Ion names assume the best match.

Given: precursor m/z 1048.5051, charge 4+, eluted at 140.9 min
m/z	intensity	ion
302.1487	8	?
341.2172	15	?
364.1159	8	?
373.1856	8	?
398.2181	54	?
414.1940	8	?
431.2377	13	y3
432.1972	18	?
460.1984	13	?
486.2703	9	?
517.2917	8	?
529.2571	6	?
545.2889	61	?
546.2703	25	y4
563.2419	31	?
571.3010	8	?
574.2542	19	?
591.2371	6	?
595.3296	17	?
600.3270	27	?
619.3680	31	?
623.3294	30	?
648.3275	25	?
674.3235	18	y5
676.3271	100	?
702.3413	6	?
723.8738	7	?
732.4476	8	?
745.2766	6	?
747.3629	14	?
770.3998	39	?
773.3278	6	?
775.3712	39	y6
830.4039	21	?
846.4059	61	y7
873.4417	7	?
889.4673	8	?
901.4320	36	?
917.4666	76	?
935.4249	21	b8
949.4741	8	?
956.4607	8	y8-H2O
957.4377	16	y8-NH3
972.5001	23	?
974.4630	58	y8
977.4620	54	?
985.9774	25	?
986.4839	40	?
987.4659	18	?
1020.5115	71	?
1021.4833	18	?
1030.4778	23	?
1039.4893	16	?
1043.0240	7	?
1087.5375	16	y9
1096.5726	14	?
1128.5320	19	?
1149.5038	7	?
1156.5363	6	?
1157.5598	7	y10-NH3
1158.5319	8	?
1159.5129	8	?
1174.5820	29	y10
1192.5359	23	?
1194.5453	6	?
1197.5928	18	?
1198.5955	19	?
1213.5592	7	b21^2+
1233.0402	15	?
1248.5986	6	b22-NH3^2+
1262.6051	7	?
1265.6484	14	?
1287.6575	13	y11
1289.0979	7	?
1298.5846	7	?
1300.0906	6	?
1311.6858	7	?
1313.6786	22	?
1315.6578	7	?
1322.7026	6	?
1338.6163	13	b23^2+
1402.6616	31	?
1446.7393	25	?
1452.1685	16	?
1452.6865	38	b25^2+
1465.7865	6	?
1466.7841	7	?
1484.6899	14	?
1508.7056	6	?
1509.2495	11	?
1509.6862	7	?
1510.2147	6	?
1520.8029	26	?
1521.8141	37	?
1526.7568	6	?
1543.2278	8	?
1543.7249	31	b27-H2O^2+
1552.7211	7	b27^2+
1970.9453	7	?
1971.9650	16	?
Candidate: LN(deam)LFTTDEEEEHAALSRPEELSYEVISIQATQDQQR - very low / LNLFTTDEEEEHAALSRPEELSYEVISIQATQDQQR selected as M+1 - very low
Measured neutral mass: 4189.991 Da

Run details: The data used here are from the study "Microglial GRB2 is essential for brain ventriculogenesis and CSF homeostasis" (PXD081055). Taxonomy: Mus musculus. Experimental condition: material: whole brain; genotype: microglia-specific Grb2 knockout (Cx3cr1-Cre Grb2 fl/fl); health: hydrocephalus. Protein cleavage by trypsin. The spectra come from Q Exactive Plus, and fragmentation was by HCD.